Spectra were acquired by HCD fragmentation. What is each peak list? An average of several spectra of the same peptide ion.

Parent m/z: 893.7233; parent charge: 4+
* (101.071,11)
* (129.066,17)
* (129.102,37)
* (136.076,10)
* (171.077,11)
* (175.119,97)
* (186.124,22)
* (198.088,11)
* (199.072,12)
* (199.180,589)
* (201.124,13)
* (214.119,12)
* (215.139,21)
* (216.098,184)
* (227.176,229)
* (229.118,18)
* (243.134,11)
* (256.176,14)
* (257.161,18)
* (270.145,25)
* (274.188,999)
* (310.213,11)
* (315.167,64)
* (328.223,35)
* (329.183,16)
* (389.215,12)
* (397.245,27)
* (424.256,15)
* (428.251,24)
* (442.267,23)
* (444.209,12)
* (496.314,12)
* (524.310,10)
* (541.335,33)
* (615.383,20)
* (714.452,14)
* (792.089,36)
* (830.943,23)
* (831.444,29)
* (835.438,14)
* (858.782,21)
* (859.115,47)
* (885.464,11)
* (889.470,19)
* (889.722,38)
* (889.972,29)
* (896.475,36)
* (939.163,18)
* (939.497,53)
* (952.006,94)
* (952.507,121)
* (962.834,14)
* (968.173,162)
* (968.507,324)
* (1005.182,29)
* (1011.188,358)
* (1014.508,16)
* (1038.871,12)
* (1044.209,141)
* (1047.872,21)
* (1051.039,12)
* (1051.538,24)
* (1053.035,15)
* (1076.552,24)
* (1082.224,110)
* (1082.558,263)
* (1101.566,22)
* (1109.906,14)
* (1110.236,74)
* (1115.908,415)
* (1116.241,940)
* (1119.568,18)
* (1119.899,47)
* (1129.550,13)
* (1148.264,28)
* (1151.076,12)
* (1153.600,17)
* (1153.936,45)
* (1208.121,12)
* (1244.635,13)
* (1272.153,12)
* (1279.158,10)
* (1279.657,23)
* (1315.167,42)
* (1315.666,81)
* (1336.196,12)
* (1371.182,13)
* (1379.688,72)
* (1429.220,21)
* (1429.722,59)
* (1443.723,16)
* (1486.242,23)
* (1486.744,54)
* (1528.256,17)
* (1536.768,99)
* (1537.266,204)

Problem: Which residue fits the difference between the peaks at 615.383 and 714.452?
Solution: Between the peaks lies a gap of 99.069, matching valine (V), for which the residue mass is 99.068.

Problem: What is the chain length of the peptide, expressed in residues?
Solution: Residue count: 30.

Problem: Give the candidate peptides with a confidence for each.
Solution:
  LITNVESQLAEIRSDLERQNQEYQVLLDVR (0.99)

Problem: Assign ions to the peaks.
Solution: 274.188 y2; 1116.241 y28+++ isotope; 199.180 a2; 1115.908 y28+++; 1011.188 y25+++; 968.507 y24+++ isotope; 1082.558 y27+++ isotope; 227.176 b2; 216.098 int TN; 968.173 y24+++; 1044.209 y26+++; 952.507 y15++ isotope; 1082.224 y27+++; 175.119 y1; 952.006 y15++; 315.167 int TNV; 1429.722 b24++; 939.497 y23+++ isotope; 859.115 y21+++ isotope; 1153.936 y29+++ isotope; 889.722 precursor-NH3++++ isotope; 896.475 y22+++; 792.089 y19+++; 328.223 b3; 541.335 b5; 889.972 precursor-NH3++++ 2nd isotope; 831.444 y13++ isotope; 428.251 int ITNV; 1279.657 y21-NH3++ isotope; 830.943 y13++; 442.267 b4; 186.124 int NV-CO; 215.139 int IT; 858.782 y21+++; 615.383 y5; 889.470 precursor-NH3++++; 257.161 y2-NH3; 939.163 y23+++; 229.118 int VE; 1153.600 y29+++; 329.183 int ITN; 424.256 b4-H2O; 1053.035 y17++; 835.438 b15++; 256.176 y2-H2O; 714.452 y6; 201.124 int VE-CO; 214.119 int NV; 389.215 y3; 444.209 int TNVE; 198.088 int TN-H2O; 310.213 b3-H2O; 885.464 b8; 101.071 imm Q; 243.134 int EI; 1279.158 y21-NH3++; 136.076 imm Y; 524.310 b5-NH3

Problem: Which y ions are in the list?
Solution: y1, y2, y3, y5, y6, y13, y15, y17, y19, y21, y22, y23, y24, y25, y26, y27, y28 and y29.

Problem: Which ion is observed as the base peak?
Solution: At m/z 274.188 the ion is y2, which denotes the last 2 residues (VR), charge 1+.

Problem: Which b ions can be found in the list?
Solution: b2, b3, b4, b5, b8, b15 and b24.